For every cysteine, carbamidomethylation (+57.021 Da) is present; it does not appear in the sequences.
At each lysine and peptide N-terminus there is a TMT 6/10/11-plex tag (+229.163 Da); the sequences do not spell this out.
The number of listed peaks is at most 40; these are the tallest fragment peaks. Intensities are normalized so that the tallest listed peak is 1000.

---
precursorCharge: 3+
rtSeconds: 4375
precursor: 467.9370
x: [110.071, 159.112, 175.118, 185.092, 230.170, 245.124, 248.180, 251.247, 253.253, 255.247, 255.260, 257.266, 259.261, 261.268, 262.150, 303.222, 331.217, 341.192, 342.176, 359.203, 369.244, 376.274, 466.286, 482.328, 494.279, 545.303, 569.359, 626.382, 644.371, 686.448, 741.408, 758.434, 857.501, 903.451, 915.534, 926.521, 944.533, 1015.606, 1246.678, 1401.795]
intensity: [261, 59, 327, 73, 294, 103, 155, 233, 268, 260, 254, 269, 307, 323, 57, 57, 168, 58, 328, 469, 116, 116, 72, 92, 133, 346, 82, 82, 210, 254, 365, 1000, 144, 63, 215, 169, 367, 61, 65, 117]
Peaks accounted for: 175.118 -> y1; 185.092 -> PS internal; 230.170 -> whole tag; 245.124 -> y2-NH3; 262.150 -> y2; 341.192 -> y3-H2O; 342.176 -> y3-NH3; 359.203 -> y3; 482.328 -> b2-NH3; 545.303 -> y5; 569.359 -> b3-NH3; 626.382 -> b4-NH3; 644.371 -> y6; 741.408 -> b5-NH3; 758.434 -> b5; 857.501 -> b6; 903.451 -> y9; 926.521 -> b7-H2O; 944.533 -> b7; 1401.795 -> precursor
Potential peptides:
#1 RLSGDVSVPSR (firm, 99%)
Modified residues: only the fixed ones | Chemical formula: C56[13C]4H105N18[15N]O19 | Theoretical neutral mass: 1400.7939 Da | Precursor mass error: -3.3 ppm | Bond coverage: 7 of 10 | Taxon: Mytilus galloprovincialis | Neutral mass: 1400.789 Da | Residues whose order the peaks leave open: R1-L2, S3-D5

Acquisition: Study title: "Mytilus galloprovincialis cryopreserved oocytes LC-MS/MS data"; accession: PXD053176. Sample: Mytilus galloprovincialis. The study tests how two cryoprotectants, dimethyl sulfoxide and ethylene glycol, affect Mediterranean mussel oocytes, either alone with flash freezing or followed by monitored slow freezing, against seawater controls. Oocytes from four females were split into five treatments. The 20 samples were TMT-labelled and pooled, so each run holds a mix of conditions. Digestion of the proteins employed trypsin. For these measurements the instrument was LTQ Orbitrap Elite.